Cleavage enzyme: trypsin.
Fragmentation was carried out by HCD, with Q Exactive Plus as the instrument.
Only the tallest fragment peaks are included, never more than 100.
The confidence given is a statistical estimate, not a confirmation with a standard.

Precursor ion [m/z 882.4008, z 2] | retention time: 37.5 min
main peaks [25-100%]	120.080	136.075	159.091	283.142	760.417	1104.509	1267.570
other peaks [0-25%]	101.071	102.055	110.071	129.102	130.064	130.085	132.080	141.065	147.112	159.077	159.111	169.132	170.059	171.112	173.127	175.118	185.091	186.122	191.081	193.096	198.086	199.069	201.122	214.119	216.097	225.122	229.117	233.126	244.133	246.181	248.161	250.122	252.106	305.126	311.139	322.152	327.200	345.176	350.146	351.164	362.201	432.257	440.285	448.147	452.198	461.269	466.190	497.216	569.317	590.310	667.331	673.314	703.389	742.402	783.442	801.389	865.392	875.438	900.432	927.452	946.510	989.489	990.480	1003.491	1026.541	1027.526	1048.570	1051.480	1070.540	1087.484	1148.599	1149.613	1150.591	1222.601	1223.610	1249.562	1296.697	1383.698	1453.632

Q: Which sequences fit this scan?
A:
* FYWYDNDGLEVNTK | near certain

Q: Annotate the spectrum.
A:
immonium E 102.055
immonium F 120.080
y1-18 129.102
y1-17 130.085
immonium Y 136.075
y1 147.112
immonium W 159.091
internal GL 171.112
internal VN-28 186.122
internal NT-18 198.086
internal EV-28 201.122
internal VN 214.119
internal NT 216.097
internal EV 229.117
y2 248.161
a2 283.142
b2 311.139
internal YW-28 322.152
y3-17 345.176
internal YW 350.146
y3 362.201
y4 461.269
b3 497.216
y5 590.310
y6 703.389
y7-18 742.402
y7 760.417
y8 875.438
y9 989.489
y10-17 1087.484
y10 1104.509
y11-18 1249.562
y11 1267.570
y12 1453.632

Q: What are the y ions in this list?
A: y1, y2, y3, y4, y5, y6, y7, y8, y9, y10, y11 and y12.

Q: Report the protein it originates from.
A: Lipoprotein (VC_1895, Q9KQV3), residues 78 to 91.